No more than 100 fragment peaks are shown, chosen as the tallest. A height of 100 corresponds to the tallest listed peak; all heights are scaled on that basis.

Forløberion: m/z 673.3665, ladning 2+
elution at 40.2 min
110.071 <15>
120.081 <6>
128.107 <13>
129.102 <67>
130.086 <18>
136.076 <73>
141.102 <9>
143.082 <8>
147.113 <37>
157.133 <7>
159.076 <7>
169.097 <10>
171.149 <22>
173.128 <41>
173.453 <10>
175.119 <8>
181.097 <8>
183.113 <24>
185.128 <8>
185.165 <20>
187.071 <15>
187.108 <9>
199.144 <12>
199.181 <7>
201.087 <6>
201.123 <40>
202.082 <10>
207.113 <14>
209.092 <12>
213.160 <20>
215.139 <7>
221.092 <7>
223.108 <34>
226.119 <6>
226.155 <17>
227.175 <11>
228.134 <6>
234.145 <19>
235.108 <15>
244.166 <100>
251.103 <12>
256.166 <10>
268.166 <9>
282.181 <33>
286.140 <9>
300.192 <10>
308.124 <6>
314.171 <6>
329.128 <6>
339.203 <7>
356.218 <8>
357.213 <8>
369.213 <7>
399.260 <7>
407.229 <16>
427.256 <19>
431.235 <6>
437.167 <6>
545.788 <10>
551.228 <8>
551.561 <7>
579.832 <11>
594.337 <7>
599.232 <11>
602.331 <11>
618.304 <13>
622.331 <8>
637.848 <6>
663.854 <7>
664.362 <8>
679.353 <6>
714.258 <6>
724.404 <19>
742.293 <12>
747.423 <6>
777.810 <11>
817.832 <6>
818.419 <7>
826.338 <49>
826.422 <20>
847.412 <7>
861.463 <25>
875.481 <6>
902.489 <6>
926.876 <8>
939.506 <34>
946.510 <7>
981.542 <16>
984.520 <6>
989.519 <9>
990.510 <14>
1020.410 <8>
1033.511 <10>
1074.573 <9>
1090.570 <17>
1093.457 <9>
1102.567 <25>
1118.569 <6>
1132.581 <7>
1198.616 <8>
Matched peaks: y1 147.113 | y2 244.166 | y3 407.229 | y6 724.404 | y7 861.463 | y7²⁺ 431.235 | y8 989.519 | y9 1090.570 | y9²⁺ 545.788 | y10²⁺ 602.331 | y11²⁺ 637.848 | b2 143.082 | b3 256.166 | b4 357.213 | b6 622.331 | b7 679.353 | b8 826.422 | b9 939.506 | b10 1102.567 | y1-H2O 129.102 | y1-NH3 130.086 | y2-H2O 226.155 | b4-H2O 339.203 | a6 594.337 | a10 1074.573 | parent-H2O²⁺ 664.362 | H immonium 110.071 | F immonium 120.081 | Y immonium 136.076
Proposed sequence: AALTQHGFLYPK (confident)
Mods: none | Chemical formula: C64H96N16O16 | Calculated mass: 1344.7190 Da | Precursor mass error: -0.4 ppm | Protein: Type IIs restriction endonuclease (SMUL_3136, A0AA86AR79) | Location: 68-79 | Organism: Sulfurospirillum multivorans

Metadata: Organisms in this study: Sulfurospirillum multivorans and Sulfurospirillum cavolei NBRC 109482. The sample: material: cells; extract: crude extract, short SDS gel cleanup. Protease for the digest: trypsin. Mass spectrometer: Orbitrap Fusion. Fragmentation method: HCD.